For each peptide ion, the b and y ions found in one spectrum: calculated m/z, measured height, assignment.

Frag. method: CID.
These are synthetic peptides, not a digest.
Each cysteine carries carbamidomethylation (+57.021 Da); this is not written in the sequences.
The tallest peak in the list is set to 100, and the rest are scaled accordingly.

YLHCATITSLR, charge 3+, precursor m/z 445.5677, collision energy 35
175.119 5 y(1)+;
188.121 1 y(3)++;
207.610 1 b(3)++;
238.645 11 y(4)++;
277.155 4 b(2)+;
287.626 1 b(4)++;
288.203 6 y(2)+;
295.187 10 y(5)++;
323.144 5 b(5)++;
345.711 3 y(6)++;
373.668 21 b(6)++;
375.235 36 y(3)+;
381.229 2 y(7)++;
414.214 5 b(3)+;
430.210 42 b(7)++;
461.245 3 y(8)++;
476.283 100 y(4)+;
480.734 9 b(8)++;
524.250 1 b(9)++;
529.774 6 y(9)++;
574.244 4 b(4)+;
580.792 1 b(10)++;
586.316 3 y(10)++;
589.367 18 y(5)+;
645.281 7 b(5)+;
690.414 6 y(6)+;
746.329 16 b(6)+;
761.452 1 y(7)+;
859.413 6 b(7)+;
960.461 1 b(8)+

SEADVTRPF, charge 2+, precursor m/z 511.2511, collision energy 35
166.086 1 y(1)+;
217.082 39 b(2)+;
263.139 76 y(2)+;
288.119 13 b(3)+;
310.182 1 y(5)++;
380.185 3 b(7)++;
403.146 19 b(4)+;
403.214 19 y(7)++;
419.240 22 y(3)+;
428.712 5 b(8)++;
467.735 1 y(8)++;
502.214 50 b(5)+;
520.288 75 y(4)+;
603.262 10 b(6)+;
619.356 22 y(5)+;
734.383 27 y(6)+;
759.363 100 b(7)+;
805.420 66 y(7)+;
856.416 1 b(8)+;
934.463 1 y(8)+

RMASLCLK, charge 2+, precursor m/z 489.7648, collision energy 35
147.113 11 y(1)+;
223.613 1 b(4)++;
260.197 20 y(2)+;
267.159 1 y(4)++;
280.155 4 b(5)++;
346.194 2 y(6)++;
359.186 5 b(3)+;
360.170 7 b(6)++;
411.714 2 y(7)++;
416.712 3 b(7)++;
420.228 18 y(3)+;
446.218 15 b(4)+;
533.312 4 y(4)+;
559.302 41 b(5)+;
620.344 5 y(5)+;
691.381 15 y(6)+;
719.333 92 b(6)+;
822.421 15 y(7)+;
832.417 100 b(7)+

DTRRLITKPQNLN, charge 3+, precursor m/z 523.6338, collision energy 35
187.095 1 b(3)++;
217.082 1 b(2)+;
246.145 8 y(2)+;
265.146 7 b(4)++;
321.688 4 b(5)++;
357.201 3 y(6)++;
360.188 2 y(3)+;
373.183 1 b(3)+;
378.230 10 b(6)++;
407.725 1 y(7)++;
428.754 22 b(7)++;
488.246 18 y(4)+;
492.801 39 b(8)++;
529.284 1 b(4)+;
541.327 11 b(9)++;
585.299 10 y(5)+;
598.859 11 y(10)++;
605.357 73 b(10)++;
642.368 3 b(5)+;
662.378 100 b(11)++;
713.394 3 y(6)+;
718.920 86 b(12)++;
755.452 2 b(6)+;
814.442 4 y(7)+;
856.500 1 b(7)+;
927.526 1 y(8)+;
984.595 1 b(8)+;
1040.610 1 y(9)+;
1081.648 1 b(9)+;
1196.711 1 y(10)+

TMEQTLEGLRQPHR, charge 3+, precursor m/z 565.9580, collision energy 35
175.119 1 y(1)+;
205.119 7 y(3)++;
233.095 6 b(2)+;
269.148 1 y(4)++;
312.178 1 y(2)+;
347.199 1 y(5)++;
362.138 2 b(3)+;
403.741 1 y(6)++;
409.231 1 y(3)+;
432.252 5 y(7)++;
490.197 2 b(4)+;
496.773 3 y(8)++;
537.289 4 y(4)+;
553.315 3 y(9)++;
580.292 1 b(10)++;
591.244 1 b(5)+;
603.839 13 y(10)++;
644.322 1 b(11)++;
667.868 19 y(11)++;
692.848 2 b(12)++;
693.390 1 y(5)+;
704.328 1 b(6)+;
732.389 100 y(12)++;
761.378 2 b(13)++;
797.910 4 y(13)++;
806.474 1 y(6)+;
833.371 1 b(7)+;
863.496 1 y(7)+;
890.392 1 b(8)+;
992.538 1 y(8)+;
1003.477 1 b(9)+;
1159.578 1 b(10)+;
1206.670 1 y(10)+;
1287.636 1 b(11)+

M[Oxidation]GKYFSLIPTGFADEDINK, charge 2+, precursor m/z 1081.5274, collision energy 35
333.159 1 b(3)+;
374.240 2 y(3)+;
489.267 2 y(4)+;
496.222 2 b(4)+;
527.276 1 b(9)++;
555.259 1 y(10)++;
606.310 1 b(11)++;
618.309 6 y(5)+;
643.291 5 b(5)+;
660.328 1 y(12)++;
715.363 1 b(13)++;
730.323 2 b(6)+;
733.336 2 y(6)+;
760.386 1 y(14)++;
804.373 3 y(7)+;
837.398 1 b(15)++;
843.407 6 b(7)+;
894.911 3 b(16)++;
915.451 1 y(16)++;
951.442 4 y(8)+;
951.453 4 b(17)++;
956.491 44 b(8)+;
979.499 4 y(17)++;
1008.010 1 y(18)++;
1008.463 5 y(9)+;
1008.475 5 b(18)++;
1053.544 1 b(9)+;
1109.511 2 y(10)+;
1154.591 1 b(10)+;
1206.564 100 y(11)+;
1211.613 1 b(11)+;
1319.648 13 y(12)+;
1358.681 1 b(12)+;
1429.718 1 b(13)+;
1432.732 4 y(13)+;
1519.764 7 y(14)+;
1544.745 3 b(14)+;
1666.832 4 y(15)+;
1673.788 1 b(15)+;
1788.815 2 b(16)+;
1829.896 3 y(16)+;
1901.899 1 b(17)+

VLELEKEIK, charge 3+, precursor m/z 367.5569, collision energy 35
147.113 1 y(1)+;
195.123 1 y(3)++;
213.160 7 b(2)+;
259.171 1 y(4)++;
260.197 8 y(2)+;
323.692 1 y(5)++;
342.202 1 b(3)+;
356.716 1 b(6)++;
380.234 2 y(6)++;
389.239 1 y(3)+;
421.237 4 b(7)++;
444.755 59 y(7)++;
455.286 1 b(4)+;
477.779 1 b(8)++;
501.298 100 y(8)++;
517.334 1 y(4)+;
584.329 1 b(5)+;
646.377 1 y(5)+;
712.424 1 b(6)+;
759.461 1 y(6)+;
841.467 1 b(7)+;
888.504 1 y(7)+

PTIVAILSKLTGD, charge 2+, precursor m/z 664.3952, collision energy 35
191.066 1 y(2)+;
199.108 1 b(2)+;
292.114 6 y(3)+;
312.192 3 b(3)+;
367.208 1 y(7)++;
405.198 3 y(4)+;
411.260 10 b(4)+;
459.269 1 y(9)++;
462.300 1 b(9)++;
482.297 15 b(5)+;
518.842 4 b(10)++;
533.293 37 y(5)+;
565.345 8 y(11)++;
569.366 15 b(11)++;
595.381 27 b(6)+;
597.876 27 b(12)++;
615.869 2 y(12)++;
620.325 100 y(6)+;
708.465 36 b(7)+;
733.409 28 y(7)+;
795.497 19 b(8)+;
846.493 17 y(8)+;
917.530 20 y(9)+;
923.592 8 b(9)+;
1016.599 9 y(10)+;
1036.677 23 b(10)+;
1129.683 3 y(11)+;
1137.724 13 b(11)+;
1194.746 1 b(12)+;
1230.730 1 y(12)+

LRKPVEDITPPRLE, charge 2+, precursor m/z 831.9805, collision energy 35
261.145 1 y(2)+;
270.192 10 b(2)+;
398.287 17 b(3)+;
413.245 1 y(7)++;
417.246 4 y(3)+;
476.285 12 b(8)++;
495.340 4 b(4)+;
514.298 6 y(4)+;
535.280 3 y(9)++;
575.335 2 b(10)++;
594.409 29 b(5)+;
611.351 65 y(5)+;
623.861 1 b(11)++;
633.340 3 y(11)++;
697.388 27 y(12)++;
701.912 52 b(12)++;
712.399 24 y(6)+;
723.451 78 b(6)+;
758.454 58 b(13)++;
775.438 7 y(13)++;
825.483 58 y(7)+;
838.478 100 b(7)+;
940.510 57 y(8)+;
951.562 16 b(8)+;
1052.610 34 b(9)+;
1069.552 7 y(9)+;
1149.663 3 b(10)+;
1168.621 6 y(10)+;
1246.715 1 b(11)+;
1265.674 50 y(11)+;
1393.769 34 y(12)+;
1402.817 1 b(12)+;
1515.901 1 b(13)+